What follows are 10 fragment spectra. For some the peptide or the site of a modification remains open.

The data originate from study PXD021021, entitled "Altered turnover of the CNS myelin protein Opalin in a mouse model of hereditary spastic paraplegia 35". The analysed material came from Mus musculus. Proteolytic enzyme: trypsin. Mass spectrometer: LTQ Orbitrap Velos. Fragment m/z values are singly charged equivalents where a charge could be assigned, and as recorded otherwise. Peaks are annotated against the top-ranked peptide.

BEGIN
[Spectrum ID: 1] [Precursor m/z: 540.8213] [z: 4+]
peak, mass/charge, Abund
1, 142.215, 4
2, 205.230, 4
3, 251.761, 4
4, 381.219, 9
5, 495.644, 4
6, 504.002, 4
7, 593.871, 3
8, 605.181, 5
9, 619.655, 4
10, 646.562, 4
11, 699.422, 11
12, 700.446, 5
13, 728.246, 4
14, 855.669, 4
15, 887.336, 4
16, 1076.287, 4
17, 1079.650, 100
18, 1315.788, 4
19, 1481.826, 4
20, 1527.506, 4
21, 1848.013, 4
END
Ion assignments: no ion series assigned
Plausible peptides: no peptide assigned

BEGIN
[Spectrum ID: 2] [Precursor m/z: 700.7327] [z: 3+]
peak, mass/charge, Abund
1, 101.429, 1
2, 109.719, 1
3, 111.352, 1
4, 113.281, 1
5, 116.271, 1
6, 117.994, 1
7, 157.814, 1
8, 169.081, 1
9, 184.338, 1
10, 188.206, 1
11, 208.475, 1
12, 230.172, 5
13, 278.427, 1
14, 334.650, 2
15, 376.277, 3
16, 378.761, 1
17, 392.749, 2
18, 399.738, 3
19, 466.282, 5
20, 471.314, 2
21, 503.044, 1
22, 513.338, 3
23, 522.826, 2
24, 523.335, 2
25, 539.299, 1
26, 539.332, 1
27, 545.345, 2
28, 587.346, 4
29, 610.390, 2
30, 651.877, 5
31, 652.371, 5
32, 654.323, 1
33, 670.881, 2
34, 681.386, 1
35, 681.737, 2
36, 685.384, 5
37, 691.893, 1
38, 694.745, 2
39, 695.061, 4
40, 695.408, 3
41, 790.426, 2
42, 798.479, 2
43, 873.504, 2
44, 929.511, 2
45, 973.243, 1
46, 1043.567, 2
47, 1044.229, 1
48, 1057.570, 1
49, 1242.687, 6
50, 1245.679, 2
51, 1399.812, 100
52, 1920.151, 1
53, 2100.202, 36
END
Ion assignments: no ion series assigned
Plausible peptides: unidentified

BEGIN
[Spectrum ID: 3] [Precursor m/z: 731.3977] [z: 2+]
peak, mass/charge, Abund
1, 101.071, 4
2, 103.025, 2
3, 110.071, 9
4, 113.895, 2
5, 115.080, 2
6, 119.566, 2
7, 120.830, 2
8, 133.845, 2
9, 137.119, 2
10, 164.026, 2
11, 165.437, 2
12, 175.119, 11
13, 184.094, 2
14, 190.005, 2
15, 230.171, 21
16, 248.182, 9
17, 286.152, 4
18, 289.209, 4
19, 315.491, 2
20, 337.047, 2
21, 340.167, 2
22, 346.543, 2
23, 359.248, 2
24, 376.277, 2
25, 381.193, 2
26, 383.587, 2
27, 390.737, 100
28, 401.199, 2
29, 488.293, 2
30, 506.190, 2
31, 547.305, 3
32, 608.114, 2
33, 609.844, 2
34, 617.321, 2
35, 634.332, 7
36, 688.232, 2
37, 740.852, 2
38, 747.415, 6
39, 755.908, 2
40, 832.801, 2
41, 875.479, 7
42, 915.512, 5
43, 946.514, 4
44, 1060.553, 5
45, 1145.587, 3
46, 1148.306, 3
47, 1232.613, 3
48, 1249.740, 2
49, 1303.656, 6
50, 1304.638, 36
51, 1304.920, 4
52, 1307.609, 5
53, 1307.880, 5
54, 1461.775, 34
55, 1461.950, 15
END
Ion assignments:
175.12 y1
915.51 y8
1145.59 y10
547.31 b3
634.33 b4
747.42 b5
875.48 b6
946.51 b7
1060.55 b8
286.15 y2-NH3
289.21 a1
101.07 imm. Q
230.17 intact tag
Plausible peptides:
1. (tmt)-STESLQANVQR (0.95)
PTMs: a TMT 6/10/11-plex tag on the N-terminus
Backbone bonds with an ion: 8 of 10
Order not shown by the fragments: T2-E3, V9-Q10

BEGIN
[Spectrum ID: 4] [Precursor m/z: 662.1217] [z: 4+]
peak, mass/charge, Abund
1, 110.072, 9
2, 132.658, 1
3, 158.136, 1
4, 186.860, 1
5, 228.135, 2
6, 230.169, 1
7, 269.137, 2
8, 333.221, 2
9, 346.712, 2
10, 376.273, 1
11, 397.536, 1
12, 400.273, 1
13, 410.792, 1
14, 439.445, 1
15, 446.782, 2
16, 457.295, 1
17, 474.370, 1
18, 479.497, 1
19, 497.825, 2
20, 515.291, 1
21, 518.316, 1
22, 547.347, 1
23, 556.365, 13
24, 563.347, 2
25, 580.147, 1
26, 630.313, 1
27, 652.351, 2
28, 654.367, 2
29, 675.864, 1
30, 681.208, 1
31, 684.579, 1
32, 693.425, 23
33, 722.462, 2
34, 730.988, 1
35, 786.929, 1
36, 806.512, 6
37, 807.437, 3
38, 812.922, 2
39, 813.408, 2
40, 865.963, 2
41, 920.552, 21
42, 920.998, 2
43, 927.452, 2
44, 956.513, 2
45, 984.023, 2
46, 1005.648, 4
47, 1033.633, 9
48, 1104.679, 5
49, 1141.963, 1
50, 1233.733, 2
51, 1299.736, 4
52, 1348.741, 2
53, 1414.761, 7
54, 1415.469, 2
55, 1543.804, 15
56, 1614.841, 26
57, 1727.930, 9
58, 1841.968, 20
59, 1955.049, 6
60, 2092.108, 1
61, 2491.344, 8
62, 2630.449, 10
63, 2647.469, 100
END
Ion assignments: no ion series assigned
Plausible peptides: no confident match

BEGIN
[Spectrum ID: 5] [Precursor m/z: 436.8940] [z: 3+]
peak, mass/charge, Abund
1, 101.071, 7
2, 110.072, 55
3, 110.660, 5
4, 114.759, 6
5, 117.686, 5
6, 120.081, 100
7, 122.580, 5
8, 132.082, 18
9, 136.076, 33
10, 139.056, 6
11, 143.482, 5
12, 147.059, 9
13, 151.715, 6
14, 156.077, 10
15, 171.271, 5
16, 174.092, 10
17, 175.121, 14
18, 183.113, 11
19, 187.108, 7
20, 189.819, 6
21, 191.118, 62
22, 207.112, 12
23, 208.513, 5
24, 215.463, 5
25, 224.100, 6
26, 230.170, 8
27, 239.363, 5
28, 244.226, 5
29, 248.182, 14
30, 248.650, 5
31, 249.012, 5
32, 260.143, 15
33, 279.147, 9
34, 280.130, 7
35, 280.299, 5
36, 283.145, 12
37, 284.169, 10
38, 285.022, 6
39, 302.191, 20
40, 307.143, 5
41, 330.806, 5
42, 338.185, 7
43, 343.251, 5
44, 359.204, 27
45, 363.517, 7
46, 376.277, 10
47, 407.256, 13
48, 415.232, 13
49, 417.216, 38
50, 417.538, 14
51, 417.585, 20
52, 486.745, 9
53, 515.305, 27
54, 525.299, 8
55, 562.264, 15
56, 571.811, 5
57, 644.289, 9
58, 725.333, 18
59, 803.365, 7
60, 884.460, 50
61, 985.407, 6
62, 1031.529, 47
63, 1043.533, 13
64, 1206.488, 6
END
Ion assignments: no ion series assigned
Plausible peptides: no peptide assigned

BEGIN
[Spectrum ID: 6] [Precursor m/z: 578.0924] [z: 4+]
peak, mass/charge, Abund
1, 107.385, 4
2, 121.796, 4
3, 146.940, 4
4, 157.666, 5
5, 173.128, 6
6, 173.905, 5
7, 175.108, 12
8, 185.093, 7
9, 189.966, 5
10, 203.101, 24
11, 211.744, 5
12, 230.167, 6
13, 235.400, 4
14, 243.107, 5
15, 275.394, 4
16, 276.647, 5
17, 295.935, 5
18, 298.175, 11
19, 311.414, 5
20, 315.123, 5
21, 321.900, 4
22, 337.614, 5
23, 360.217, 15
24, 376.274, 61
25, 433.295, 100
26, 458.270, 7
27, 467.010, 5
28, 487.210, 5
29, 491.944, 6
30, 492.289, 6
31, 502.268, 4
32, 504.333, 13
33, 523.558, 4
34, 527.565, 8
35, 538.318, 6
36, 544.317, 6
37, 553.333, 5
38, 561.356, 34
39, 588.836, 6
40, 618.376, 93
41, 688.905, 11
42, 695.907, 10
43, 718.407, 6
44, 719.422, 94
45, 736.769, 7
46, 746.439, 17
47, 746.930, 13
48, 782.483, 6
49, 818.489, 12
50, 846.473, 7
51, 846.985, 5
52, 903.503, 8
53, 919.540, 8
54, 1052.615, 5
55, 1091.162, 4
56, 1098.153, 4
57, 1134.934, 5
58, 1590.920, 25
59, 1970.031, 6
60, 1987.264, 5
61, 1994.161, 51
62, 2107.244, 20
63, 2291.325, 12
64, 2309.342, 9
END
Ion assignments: no ion series assigned
Plausible peptides: no peptide assigned

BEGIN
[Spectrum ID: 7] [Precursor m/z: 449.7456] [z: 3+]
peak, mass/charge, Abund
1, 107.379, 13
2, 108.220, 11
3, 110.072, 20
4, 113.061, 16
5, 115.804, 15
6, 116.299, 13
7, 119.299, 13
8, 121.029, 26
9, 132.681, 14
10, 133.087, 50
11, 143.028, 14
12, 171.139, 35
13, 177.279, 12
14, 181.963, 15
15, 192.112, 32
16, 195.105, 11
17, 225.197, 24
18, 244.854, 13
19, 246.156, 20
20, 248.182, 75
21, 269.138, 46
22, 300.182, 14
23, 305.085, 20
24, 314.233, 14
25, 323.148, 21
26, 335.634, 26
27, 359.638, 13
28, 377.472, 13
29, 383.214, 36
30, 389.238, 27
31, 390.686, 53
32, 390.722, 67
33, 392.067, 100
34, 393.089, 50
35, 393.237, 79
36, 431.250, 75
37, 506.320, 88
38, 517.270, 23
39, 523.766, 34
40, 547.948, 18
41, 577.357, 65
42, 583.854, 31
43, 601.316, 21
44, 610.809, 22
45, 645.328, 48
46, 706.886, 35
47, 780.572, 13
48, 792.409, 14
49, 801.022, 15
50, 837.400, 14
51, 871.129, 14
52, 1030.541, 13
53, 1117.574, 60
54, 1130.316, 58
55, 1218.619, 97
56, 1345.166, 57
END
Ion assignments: no ion series assigned
Plausible peptides: none found

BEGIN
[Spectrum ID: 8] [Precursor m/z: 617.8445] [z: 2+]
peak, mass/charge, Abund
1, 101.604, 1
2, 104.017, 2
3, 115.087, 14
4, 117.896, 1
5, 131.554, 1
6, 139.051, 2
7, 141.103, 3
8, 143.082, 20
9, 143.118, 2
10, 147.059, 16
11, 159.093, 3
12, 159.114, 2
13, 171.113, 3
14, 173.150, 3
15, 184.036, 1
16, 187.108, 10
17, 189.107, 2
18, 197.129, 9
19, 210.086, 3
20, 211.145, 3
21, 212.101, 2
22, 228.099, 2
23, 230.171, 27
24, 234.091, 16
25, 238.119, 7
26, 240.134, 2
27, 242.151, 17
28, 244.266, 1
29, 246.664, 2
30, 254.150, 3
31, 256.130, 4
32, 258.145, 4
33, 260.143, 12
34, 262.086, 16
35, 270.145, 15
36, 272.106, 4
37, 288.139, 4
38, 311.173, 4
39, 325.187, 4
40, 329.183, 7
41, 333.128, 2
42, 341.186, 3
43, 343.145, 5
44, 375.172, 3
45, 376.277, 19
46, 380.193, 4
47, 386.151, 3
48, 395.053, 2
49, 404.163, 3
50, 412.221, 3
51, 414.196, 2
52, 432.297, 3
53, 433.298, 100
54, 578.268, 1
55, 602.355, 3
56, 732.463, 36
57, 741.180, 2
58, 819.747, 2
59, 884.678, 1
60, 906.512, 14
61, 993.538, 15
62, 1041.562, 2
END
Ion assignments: no ion series assigned
Plausible peptides: unassigned

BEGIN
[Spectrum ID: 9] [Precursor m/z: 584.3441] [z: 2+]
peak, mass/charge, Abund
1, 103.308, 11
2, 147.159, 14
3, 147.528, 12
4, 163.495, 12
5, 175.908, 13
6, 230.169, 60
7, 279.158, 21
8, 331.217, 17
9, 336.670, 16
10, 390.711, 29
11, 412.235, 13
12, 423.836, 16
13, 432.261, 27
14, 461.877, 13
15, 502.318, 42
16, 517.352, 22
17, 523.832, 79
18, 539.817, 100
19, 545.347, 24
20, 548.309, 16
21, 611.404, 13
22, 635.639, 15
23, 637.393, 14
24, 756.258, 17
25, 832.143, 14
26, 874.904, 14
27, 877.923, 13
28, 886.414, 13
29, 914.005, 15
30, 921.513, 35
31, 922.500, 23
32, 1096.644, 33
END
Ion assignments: no ion series assigned
Plausible peptides: no reliable match

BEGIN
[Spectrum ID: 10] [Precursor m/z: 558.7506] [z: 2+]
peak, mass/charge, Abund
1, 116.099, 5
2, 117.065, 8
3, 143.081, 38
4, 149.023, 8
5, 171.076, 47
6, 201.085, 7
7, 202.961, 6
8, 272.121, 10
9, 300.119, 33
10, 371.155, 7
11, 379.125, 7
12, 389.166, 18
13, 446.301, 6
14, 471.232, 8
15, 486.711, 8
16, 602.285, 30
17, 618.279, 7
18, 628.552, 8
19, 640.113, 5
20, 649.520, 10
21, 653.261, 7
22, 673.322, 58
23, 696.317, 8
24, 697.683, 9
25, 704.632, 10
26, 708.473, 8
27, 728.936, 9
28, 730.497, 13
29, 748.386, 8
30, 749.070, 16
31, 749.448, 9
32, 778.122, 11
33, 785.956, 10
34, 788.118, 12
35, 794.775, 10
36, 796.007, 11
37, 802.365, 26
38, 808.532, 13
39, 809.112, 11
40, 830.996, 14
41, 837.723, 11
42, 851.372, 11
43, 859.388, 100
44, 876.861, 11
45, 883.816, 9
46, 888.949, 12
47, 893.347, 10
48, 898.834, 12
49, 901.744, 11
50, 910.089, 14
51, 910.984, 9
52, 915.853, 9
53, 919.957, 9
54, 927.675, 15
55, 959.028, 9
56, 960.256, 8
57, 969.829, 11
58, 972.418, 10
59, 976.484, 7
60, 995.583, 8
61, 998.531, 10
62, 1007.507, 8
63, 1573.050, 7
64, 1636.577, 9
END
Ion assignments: no ion series assigned
Plausible peptides: unknown